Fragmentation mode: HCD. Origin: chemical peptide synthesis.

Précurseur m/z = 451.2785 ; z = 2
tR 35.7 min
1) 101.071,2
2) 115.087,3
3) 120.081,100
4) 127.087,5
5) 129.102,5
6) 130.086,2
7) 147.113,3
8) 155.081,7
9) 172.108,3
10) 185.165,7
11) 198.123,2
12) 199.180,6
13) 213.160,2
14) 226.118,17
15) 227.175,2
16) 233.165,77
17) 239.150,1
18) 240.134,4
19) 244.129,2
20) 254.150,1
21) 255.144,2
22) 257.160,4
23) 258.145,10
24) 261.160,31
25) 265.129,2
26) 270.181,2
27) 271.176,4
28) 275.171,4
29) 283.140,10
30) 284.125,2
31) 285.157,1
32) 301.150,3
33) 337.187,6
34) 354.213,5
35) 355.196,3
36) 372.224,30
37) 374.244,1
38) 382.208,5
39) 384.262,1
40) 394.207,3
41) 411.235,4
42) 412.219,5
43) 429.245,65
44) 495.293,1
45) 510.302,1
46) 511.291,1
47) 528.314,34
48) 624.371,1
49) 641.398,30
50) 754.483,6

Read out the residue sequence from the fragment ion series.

From precursor m/z 451.2785 and charge 2+, the neutral mass comes to 900.542 Da.

y ladder (C-terminus first), start = water + proton (19.018):
y1 147.113: +128.095 = K
y2 275.171: +128.058 = Q
y3 372.224: +97.053 = P
y4 429.245: +57.021 = G
y5 528.314: +99.069 = V
y6 641.398: +113.084 = L/I
y7 754.483: +113.085 = L/I
Going from the last y ion to the whole peptide (MH+): 147.07 = F

b ladder from the N-terminus, baseline proton = 1.007:
b2 261.160: +260.153 = a gap that may be F + L/I (this step gives no order)
b3 374.244: +113.084 = L/I

The assignment is FLIVGPQK, and calculation gives its mass as 900.543 Da. The steps do not tell L from I, so the letters chosen there are not shown by the ladders.

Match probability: 0.99
Fragment assignments: 147.113 = y1 | 275.171 = y2 | 372.224 = y3 | 429.245 = y4 | 528.314 = y5 | 641.398 = y6 | 754.483 = y7 | 261.160 = b2 | 374.244 = b3 | 129.102 = y1-H2O | 130.086 = y1-NH3 | 257.160 = y2-H2O | 258.145 = y2-NH3 | 354.213 = y3-H2O | 355.196 = y3-NH3 | 411.235 = y4-H2O | 412.219 = y4-NH3 | 511.291 = y5-NH3 | 624.371 = y6-NH3 | 233.165 = a2 | 127.087 = internal-GP-CO | 155.081 = internal-GP | 185.165 = internal-IV-CO | 198.123 = internal-PQ-CO | 199.180 = internal-LI-CO | 213.160 = internal-IV | 226.118 = internal-PQ | 227.175 = internal-LI | 254.150 = internal-VGP | 270.181 = internal-IVG | 283.140 = internal-GPQ | 382.208 = internal-VGPQ | 101.071 = Q immonium | 120.081 = F immonium